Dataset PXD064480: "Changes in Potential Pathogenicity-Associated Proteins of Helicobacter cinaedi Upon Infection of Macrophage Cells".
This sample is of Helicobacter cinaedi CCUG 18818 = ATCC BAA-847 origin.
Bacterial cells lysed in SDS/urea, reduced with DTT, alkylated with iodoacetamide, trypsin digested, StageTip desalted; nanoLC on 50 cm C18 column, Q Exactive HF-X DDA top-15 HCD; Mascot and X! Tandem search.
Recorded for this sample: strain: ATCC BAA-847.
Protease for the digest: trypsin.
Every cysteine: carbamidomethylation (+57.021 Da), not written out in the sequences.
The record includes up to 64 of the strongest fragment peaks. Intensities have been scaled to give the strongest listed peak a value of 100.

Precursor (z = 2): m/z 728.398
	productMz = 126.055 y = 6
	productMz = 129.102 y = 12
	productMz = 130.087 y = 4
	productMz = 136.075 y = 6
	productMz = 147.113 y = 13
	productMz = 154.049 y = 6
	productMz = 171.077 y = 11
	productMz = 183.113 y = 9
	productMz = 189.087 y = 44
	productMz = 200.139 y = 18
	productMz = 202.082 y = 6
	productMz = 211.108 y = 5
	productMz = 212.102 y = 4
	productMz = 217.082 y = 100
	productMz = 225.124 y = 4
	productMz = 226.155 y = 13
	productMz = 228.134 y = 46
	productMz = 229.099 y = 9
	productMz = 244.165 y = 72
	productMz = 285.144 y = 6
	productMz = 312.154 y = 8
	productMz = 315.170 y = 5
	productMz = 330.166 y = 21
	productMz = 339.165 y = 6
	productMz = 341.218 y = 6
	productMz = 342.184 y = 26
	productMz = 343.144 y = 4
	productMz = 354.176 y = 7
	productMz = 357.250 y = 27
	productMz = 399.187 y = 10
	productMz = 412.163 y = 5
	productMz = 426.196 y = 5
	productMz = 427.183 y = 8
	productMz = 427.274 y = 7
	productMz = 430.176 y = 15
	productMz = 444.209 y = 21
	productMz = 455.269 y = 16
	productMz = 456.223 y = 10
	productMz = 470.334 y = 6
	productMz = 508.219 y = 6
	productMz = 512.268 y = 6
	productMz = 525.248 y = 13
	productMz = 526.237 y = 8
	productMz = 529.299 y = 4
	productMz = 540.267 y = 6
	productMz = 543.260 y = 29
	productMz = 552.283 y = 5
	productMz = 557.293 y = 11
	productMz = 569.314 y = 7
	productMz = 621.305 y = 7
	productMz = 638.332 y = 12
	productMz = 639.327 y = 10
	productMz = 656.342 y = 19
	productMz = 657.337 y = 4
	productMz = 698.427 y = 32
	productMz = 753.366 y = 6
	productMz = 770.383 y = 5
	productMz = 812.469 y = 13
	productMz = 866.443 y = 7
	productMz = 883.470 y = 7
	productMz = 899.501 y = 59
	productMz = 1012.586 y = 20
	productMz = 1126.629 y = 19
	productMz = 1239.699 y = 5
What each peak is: y1 +K 147.113, y2 +P 244.165, y3 +L 357.250, y4 +L 470.334, y6 +PM 698.427, y7 +N 812.469, y8 +S 899.501, y9 +I 1012.586, y10 +N 1126.629, b2 +SE 217.082, b3 +L 330.166, b4 +N 444.209, b5 +I 557.293, y1-H2O 129.102, y1-NH3 130.087, y2-H2O 226.155, b3-H2O 312.154, b4-H2O 426.196, b4-NH3 427.183, b5-NH3 540.267, a2 189.087, a5 529.299, internal-LN-CO 200.139, internal-SN 202.082, internal-NP 212.102, internal-LN 228.134, internal-PM 229.099, internal-LNI 341.218, internal-PML 342.184, internal-NPM 343.144, internal-SNPM 430.176, internal-PMLL 455.269
Top hit: SELNISNPMLLPK (0.99)
Molecular formula: C64H110N16O20S; Monoisotopic mass: 1454.7803 Da; Backbone bonds with an ion: 10 of 12; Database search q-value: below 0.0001; Source protein: Large ribosomal subunit protein uL5 (rplE, A0AAI8QGK5); Position in protein: 18-30; Taxon: Helicobacter cinaedi